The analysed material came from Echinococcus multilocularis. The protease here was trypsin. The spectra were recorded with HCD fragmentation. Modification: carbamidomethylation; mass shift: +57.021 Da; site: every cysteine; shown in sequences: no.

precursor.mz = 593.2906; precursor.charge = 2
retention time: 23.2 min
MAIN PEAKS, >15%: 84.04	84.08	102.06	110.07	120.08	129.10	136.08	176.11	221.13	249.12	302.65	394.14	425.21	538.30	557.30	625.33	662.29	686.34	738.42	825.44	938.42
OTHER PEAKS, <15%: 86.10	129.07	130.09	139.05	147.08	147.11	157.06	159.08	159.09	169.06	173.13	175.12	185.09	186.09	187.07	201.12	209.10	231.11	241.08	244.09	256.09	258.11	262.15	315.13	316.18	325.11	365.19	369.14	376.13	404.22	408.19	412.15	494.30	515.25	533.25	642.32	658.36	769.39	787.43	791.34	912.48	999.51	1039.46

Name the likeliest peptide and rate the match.
EGSSSLSLYSR
Confidence: 99%

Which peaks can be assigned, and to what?
ion	m/z
y5	625.33
y6	738.42
y7	825.44
y3	425.21
a1	102.06
y4	538.30
imm. E-H2O	84.04
imm. Y	136.08
imm. L/I	86.10
y8	912.48
y1	175.12
b3-H2O	256.09
b2-H2O	169.06
y2	262.15
b2	187.07
y7-H2O²⁺	404.22
y3-NH3	408.19
y9	999.51
a2	159.08
Likely also present: FTFEEEQEK/2 at m/z 593.77, with y1 147.11, b2 249.12, y4 533.25, y5 662.29, y6 791.34, y8 1039.46